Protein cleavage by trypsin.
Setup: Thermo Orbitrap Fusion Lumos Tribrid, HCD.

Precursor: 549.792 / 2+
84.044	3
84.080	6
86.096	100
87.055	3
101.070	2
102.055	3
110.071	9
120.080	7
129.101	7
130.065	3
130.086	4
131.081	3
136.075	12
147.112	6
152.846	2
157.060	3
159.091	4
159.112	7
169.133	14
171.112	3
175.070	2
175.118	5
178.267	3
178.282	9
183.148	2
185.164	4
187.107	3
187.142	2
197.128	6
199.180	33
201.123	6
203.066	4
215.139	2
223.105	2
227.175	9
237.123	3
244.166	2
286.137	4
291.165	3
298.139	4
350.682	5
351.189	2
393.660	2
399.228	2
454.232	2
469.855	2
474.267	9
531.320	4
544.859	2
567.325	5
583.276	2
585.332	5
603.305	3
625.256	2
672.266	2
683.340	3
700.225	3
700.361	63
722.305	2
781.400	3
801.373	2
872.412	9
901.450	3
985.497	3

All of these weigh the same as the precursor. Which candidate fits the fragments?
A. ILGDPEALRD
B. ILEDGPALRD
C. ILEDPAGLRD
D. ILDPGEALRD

A, i.e. ILGDPEALRD. Ion types: b and y; matched: 8 for A, 4 for B, 3 for C and 5 for D.

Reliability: almost certain
Marked peaks: 84.044 Imm-E-18, 86.096 Imm-L/I, 102.055 Imm-E, 171.112 int. LG, 199.180 a(2), 227.175 b(2), 286.137 int. LGD, 298.139 int. PEA, 350.682 y(6)(2+), 399.228 b(4), 474.267 y(4), 567.325 int. PEALR, 603.305 y(5), 683.340 y(6)-17, 700.361 y(6), 872.412 y(8), 985.497 y(9)